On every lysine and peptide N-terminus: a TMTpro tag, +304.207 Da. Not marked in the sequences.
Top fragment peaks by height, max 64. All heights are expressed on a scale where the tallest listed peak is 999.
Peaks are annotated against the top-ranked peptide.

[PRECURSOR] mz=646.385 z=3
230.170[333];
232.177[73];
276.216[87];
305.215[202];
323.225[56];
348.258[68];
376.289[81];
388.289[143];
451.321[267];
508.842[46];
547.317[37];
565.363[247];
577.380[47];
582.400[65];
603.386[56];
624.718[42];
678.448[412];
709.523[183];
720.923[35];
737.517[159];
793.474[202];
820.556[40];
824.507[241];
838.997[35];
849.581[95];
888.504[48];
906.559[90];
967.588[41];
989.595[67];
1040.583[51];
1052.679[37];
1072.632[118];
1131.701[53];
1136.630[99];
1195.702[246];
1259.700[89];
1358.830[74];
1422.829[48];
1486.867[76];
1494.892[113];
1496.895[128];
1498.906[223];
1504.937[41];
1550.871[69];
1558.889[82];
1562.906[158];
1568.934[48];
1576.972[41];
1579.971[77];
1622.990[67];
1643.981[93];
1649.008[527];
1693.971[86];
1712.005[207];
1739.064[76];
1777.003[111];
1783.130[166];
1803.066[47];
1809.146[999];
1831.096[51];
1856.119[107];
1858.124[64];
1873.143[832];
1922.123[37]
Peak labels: 678.448: y3, 451.321: y1, 565.363: y2, 1195.702: b5-CH4SO, 305.215: whole tag, 793.474: y4, 709.523: a1, 737.517: b1, 1136.630: y7-CH4SO, 906.559: y5, 1259.700: b5, 989.595: y6-CH4SO, 1422.829: b7-CH4SO, 967.588: b3-CH4SO, 820.556: b2-CH4SO
Best hit: KM[Oxidation]M[Oxidation]LDLNK
Confidence: confident
Chemical formula: C66[13C]21H152N14[15N]6O23S2 | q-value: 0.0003 | Organism: Mus musculus | Observed mass: 1936.133 Da | Residues the ladder does not order: none

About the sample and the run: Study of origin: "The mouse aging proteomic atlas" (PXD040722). Organism(s): Mus musculus. Conditions of this sample: strain: C57BL/6J; genotype: wild type; mixed in run: ages 6, 15, 24 and 30 months. The protein sample was treated with trypsin for digestion. Measurements were performed with Orbitrap Fusion Lumos as the instrument.